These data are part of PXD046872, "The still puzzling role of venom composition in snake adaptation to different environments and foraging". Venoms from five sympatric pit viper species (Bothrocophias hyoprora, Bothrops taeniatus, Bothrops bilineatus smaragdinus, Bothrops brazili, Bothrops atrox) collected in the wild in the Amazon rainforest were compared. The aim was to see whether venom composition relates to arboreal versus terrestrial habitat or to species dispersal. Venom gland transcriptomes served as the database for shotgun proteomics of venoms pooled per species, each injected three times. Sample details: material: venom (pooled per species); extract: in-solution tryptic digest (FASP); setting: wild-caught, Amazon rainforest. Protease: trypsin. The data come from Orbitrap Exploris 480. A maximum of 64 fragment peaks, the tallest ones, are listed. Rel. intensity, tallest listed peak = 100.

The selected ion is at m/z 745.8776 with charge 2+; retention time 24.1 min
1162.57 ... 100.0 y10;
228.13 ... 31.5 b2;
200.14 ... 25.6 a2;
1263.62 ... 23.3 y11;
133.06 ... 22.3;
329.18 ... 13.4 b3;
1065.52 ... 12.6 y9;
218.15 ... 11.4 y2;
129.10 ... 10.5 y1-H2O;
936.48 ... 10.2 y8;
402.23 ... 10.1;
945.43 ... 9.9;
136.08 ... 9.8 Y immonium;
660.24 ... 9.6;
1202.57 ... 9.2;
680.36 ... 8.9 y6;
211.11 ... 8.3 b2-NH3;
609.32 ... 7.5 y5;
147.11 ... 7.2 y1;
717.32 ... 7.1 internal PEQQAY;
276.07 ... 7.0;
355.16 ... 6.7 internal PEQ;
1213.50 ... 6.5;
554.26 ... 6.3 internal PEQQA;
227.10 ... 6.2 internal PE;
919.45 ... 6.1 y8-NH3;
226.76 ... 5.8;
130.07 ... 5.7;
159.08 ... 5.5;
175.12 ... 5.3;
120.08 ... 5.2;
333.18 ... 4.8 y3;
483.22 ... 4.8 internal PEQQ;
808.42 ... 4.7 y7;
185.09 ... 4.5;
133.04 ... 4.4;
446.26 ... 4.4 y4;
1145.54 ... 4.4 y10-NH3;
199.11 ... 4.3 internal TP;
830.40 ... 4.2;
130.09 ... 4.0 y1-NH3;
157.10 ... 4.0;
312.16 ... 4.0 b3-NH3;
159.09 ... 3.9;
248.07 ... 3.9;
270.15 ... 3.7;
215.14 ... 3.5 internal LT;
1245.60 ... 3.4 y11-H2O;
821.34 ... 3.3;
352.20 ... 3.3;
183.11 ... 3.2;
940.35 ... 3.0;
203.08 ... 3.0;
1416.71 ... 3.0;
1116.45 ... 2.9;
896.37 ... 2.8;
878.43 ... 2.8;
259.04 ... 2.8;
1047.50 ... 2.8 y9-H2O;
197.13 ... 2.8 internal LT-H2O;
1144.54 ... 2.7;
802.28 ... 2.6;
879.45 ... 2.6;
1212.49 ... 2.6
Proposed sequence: NLTPEQQAYLDAK
Estimated probability: 99%
Intensity explained: 68%